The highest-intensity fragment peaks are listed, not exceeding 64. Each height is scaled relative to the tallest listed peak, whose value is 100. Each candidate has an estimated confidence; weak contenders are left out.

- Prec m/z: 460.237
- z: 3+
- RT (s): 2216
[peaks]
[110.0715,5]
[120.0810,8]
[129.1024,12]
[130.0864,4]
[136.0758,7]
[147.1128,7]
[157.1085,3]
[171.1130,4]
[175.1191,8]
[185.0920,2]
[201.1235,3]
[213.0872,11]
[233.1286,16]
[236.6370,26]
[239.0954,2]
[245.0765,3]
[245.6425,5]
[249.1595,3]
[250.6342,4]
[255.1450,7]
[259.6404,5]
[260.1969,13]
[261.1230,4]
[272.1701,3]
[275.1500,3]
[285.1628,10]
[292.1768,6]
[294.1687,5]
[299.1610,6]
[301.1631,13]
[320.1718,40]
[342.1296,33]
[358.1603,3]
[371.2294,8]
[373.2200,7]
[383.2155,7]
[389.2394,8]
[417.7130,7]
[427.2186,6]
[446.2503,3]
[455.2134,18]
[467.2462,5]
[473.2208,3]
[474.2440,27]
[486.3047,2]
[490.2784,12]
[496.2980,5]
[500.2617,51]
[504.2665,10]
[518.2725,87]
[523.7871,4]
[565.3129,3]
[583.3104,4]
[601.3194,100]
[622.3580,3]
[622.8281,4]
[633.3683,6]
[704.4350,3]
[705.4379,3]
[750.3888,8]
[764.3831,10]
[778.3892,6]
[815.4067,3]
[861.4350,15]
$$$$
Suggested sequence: RYPTPYPDELK
Probability correct: 0.99
Close rivals: none
Modified residues: none
Bonds covered: 8 of 10
Organism: Homo sapiens
Residues the ladder does not order: R1-Y2, P3-T4
Interpreted peaks:
y1-18 129.1024
y1-17 130.0864
immonium Y 136.0758
y1 147.1128
int(PD-28) 185.0920
int(PD) 213.0872
int(YP-28) 233.1286
int(DE) 245.0765
b4-18^2 250.6342
b4^2 259.6404
y2 260.1969
int(YP) 261.1230
a2 292.1768
b5-18^2 299.1610
y5^2 301.1631
b2 320.1718
int(PDE) 342.1296
int(DEL) 358.1603
y3-18 371.2294
y3 389.2394
int(PDEL) 455.2134
a4 490.2784
b4-18 500.2617
y4 504.2665
b4 518.2725
y5-18 583.3104
y5 601.3194
a6 750.3888
y6 764.3831
b6 778.3892
y7 861.4350

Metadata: The biological material was derived from Homo sapiens. Proteins were digested with trypsin. Which fragmentation method? HCD.